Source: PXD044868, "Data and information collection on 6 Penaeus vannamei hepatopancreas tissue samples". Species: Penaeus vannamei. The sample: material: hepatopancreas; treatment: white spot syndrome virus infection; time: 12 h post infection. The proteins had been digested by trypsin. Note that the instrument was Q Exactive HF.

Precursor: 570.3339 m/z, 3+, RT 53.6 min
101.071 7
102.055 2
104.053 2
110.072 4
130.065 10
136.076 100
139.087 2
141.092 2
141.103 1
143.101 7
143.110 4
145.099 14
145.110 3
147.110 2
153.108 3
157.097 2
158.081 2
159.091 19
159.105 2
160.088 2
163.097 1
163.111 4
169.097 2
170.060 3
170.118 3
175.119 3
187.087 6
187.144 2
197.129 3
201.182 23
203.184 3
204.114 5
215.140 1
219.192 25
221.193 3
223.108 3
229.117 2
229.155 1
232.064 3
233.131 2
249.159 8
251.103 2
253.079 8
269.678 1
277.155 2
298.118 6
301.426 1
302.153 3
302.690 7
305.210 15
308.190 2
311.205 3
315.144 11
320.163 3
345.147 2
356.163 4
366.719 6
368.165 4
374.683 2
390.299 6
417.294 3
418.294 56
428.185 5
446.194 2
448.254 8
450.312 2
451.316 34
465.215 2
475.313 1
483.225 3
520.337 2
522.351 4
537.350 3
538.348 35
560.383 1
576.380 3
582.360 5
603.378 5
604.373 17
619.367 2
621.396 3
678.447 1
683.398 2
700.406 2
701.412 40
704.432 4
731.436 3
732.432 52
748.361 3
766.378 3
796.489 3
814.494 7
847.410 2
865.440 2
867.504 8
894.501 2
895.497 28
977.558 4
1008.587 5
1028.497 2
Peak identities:
- y1, 451.32
- y2, 538.35
- y2^2, 269.68
- y3, 701.41
- y4, 814.49
- y5, 977.56
- b1, 418.29
- b2, 604.37
- b3, 732.43
- b4, 895.50
- b5, 1008.59
- y2-18, 520.34
- y3-18, 683.40
- y4-18, 796.49
- a1, 390.30
- a2, 576.38
- a3, 704.43
- a4, 867.50
- int YS-28, 223.11
- int YI-28, 249.16
- int YS, 251.10
- int YI, 277.16
- int WQ, 315.14
- Imm-Q, 101.07
- Imm-Y, 136.08
- Imm-W, 159.09
- cleaved tag, 305.21
Best candidate: [iTRAQ8plex]-IWQYIYSK[iTRAQ8plex] [0.99]
Modified residues: an iTRAQ 8-plex tag on the N-terminus and an iTRAQ 8-plex tag on K8 | Mass error: -0.6 ppm | Cleavages seen: 7 of 7 | Protein: Beta-centractin (C7M84_019583, A0A423SEE9) | Organism: Penaeus vannamei